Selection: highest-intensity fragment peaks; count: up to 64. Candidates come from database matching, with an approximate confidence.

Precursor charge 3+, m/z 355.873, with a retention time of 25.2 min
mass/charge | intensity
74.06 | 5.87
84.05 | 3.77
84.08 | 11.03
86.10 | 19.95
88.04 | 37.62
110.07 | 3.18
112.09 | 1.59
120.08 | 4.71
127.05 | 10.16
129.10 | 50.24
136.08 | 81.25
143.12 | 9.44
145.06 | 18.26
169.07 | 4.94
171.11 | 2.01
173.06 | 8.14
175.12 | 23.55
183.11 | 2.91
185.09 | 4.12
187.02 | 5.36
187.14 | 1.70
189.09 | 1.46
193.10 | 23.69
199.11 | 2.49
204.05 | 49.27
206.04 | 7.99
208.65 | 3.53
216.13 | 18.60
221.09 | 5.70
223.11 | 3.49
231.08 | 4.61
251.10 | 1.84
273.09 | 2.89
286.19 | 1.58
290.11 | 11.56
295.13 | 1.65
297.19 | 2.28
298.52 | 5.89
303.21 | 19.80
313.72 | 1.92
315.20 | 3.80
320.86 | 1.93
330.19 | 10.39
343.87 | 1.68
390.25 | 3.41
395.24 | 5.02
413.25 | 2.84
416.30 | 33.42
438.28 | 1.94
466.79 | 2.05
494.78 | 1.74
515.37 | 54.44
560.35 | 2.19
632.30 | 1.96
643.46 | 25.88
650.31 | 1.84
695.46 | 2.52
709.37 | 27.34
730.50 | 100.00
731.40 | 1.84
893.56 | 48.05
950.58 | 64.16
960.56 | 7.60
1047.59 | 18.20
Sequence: DGYSKVIKR
P(correct): 0.99
Mods: none | Elemental formula: C47H80N14O14 | Theoretical neutral mass: 1064.5978 Da | Matched intensity: 69% | Bond coverage: 8 of 8 | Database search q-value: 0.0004 | From protein: Ankyrin-2 (ANK2, Q01484) | Residues: 3934-3942 | Organism: Homo sapiens | Neutral mass: 1064.597 Da
Peak identities:
- imm K-17, 84.08
- imm L/I, 86.10
- a1, 88.04
- imm R-17, 112.09
- imm Y, 136.08
- a2, 145.06
- b2, 173.06
- y1, 175.12
- internal GY-28, 193.10
- y3^2, 208.65
- internal SK, 216.13
- internal GY, 221.09
- internal YS-28, 223.11
- internal YS, 251.10
- y2-17, 286.19
- internal SKV-18, 297.19
- y7^3, 298.52
- y2, 303.21
- y5-17^2, 313.72
- internal SKV, 315.20
- y3, 416.30
- y7-18^2, 438.28
- y8-18^2, 466.79
- y4, 515.37
- b6-18, 632.30
- y5, 643.46
- b6, 650.31
- y6, 730.50
- y7, 893.56
- y8, 950.58

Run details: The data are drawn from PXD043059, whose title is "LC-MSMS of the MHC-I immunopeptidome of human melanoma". The specimen is from Homo sapiens. Recorded for this sample: extract: MHC class I immunoprecipitated peptides. Protease treatment was omitted before the peptides were measured. Mass spectrometer used: orbitrap.